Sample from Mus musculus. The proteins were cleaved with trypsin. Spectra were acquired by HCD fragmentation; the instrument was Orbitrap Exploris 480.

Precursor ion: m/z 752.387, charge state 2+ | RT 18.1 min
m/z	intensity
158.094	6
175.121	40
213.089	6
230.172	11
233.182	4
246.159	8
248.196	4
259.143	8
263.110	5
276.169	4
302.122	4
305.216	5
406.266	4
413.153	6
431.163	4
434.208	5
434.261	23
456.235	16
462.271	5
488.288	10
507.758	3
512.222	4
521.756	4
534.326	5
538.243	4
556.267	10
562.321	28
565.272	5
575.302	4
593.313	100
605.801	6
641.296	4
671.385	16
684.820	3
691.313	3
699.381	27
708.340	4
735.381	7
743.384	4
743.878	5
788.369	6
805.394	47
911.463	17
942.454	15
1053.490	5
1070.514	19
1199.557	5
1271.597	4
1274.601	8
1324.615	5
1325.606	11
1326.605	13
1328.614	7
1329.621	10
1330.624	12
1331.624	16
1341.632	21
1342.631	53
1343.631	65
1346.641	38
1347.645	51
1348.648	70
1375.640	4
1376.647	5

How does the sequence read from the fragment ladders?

Given a precursor m/z of 752.387 and a charge of 2+, the neutral mass equals 1502.759 Da.

Series: y; read from: C-terminus; start: water plus a proton (19.018):
y1 175.121: +156.103 = R
y2 276.169: +101.048 = T
y4 462.271: +186.102 = a gap that could be S + V
y5 593.313: +131.042 = M
y6 708.340: +115.027 = D
y7 805.394: +97.054 = P
y8 942.454: +137.060 = H
y9 1070.514: +128.060 = Q
MH+ exceeds the last y ion by 433.25, corresponding to E with the terminal +304.21

The b-ion series, read from the N-terminus, with a start of 1.007 (one proton):
b1 434.261: +433.254 = E with the terminal +304.21
b2 562.321: +128.060 = Q
b3 699.381: +137.060 = H
b5 911.463: +212.082 = a gap that could be D + P

Combined: [+304.2071]-EQHPDM[186.102 Da]TR. These steps give only the mass of each gap.

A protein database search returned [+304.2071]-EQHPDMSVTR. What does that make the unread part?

SV accounts for the 186.102 gap (calc. 186.100).
The peptide's calculated mass is 1502.747 Da.

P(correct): 99%
Assigned peaks: 175.121 y1 +R; 276.169 y2 +T; 462.271 y4 +SV; 593.313 y5 +M; 708.340 y6 +D; 805.394 y7 +P; 942.454 y8 +H; 1070.514 y9 +Q; 434.261 b1 +[+304.2071]-E; 562.321 b2 +Q; 699.381 b3 +H; 911.463 b5 +PD; 456.235 b5(2+); 521.756 b6(2+) +M; 565.272 b7(2+) +S; 158.094 y1-NH3; 259.143 y2-NH3; 575.302 y5-H2O; 691.313 y6-NH3; 788.369 y7-NH3; 1053.490 y9-NH3; 556.267 b7-H2O(2+); 605.801 b8-H2O(2+); 406.266 a1; 534.326 a2; 671.385 a3; 743.384 parent-H2O(2+); 743.878 parent-NH3(2+); 213.089 internal PD; 431.163 internal PDMS; 305.216 whole tag